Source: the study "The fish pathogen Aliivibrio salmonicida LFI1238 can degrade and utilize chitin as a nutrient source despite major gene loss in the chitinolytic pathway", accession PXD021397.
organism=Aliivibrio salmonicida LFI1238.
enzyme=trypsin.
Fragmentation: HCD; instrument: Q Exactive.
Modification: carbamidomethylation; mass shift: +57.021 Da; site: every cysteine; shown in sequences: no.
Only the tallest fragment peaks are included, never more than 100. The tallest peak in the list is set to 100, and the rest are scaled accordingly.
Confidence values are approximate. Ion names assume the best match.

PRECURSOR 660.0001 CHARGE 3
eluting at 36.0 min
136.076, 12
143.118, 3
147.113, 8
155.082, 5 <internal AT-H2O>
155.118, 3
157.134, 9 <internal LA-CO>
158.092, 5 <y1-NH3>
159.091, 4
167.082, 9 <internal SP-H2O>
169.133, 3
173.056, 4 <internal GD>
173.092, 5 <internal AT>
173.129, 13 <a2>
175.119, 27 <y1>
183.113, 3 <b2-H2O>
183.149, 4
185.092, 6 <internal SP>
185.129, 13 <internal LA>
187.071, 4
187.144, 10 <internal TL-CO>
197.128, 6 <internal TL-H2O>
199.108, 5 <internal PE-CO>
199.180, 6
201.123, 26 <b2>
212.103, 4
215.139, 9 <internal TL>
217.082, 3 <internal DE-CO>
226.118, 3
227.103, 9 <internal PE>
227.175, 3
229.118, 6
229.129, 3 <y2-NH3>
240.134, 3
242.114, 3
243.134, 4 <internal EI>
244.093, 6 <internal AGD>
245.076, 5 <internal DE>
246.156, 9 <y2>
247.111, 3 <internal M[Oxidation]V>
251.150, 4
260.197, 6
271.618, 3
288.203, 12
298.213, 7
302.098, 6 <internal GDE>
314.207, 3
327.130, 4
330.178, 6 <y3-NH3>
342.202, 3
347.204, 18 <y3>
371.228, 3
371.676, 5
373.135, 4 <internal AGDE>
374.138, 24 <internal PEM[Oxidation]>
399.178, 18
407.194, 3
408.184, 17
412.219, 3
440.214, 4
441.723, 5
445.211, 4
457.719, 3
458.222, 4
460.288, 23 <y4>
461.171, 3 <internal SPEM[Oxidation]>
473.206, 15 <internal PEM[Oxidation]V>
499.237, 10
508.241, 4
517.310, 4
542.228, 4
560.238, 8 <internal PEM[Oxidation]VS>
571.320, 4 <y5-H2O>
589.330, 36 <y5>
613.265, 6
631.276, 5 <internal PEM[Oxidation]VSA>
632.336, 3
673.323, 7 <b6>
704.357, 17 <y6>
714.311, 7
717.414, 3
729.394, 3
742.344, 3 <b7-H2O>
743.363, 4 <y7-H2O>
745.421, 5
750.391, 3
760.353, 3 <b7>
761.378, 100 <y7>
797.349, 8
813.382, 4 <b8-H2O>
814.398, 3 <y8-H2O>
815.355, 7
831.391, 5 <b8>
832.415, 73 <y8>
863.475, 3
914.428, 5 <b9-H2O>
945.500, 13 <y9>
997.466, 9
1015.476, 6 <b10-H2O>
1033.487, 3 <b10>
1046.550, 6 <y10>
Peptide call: LSPEM[Oxidation]VSATTLAGDEITAR
Confidence in the match: 99%
Modifications: oxidation on M5
Formula: C82H140N22O32S
Protein match: Phosphoglucomutase (pgm, B6EHM4)
Organism: Aliivibrio salmonicida
Measured neutral mass: 1976.978 Da
Residues the ladder does not order: L1-S2, P3-V6